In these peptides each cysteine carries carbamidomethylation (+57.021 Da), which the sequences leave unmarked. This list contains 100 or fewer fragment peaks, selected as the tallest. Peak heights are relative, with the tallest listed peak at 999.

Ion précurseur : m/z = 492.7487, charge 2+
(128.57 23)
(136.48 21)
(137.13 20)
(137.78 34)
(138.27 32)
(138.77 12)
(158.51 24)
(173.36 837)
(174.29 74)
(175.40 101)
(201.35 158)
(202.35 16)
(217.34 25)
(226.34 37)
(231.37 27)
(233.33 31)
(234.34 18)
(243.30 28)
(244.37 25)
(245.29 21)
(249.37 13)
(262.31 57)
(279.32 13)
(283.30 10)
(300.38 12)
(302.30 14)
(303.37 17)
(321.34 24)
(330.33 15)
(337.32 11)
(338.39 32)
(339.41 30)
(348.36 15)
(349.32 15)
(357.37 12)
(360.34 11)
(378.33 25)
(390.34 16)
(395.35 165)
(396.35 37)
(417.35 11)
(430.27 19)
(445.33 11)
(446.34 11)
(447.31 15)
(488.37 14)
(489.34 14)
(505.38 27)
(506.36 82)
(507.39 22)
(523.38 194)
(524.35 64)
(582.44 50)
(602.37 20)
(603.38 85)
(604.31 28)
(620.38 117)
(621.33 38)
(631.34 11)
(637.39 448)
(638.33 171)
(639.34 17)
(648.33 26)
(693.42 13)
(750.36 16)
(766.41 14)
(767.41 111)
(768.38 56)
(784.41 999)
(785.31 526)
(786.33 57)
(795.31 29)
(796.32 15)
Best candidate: SLFNQGYR (high)
Theoretical neutral mass: 983.4825 Da; Matched intensity: 79%; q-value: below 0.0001; Protein's organism: Trichodesmium erythraeum; Order taken from the database: S1-L2
What each peak is:
  173.36 a2
  175.40 y1
  201.35 b2
  262.31 y4^2
  321.34 y2-17
  338.39 y2
  378.33 y3-17
  395.35 y3
  396.35 y3 M+1
  505.38 y4-18
  506.36 y4-17
  507.39 y4-17 M+1
  523.38 y4
  524.35 y4 M+1
  620.38 y5-17
  621.33 y5-17 M+1
  637.39 y5
  638.33 y5 M+1
  767.41 y6-17
  768.38 y6-17 M+1
  784.41 y6
  785.31 y6 M+1

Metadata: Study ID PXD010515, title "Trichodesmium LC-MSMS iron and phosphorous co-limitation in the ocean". The material is from Trichodesmium erythraeum IMS101. Experimental condition: strain: IMS101. Digestion was done with trypsin. Mass spectrometer used: Orbitrap Fusion. Fragment tolerance: 0.5 m/z.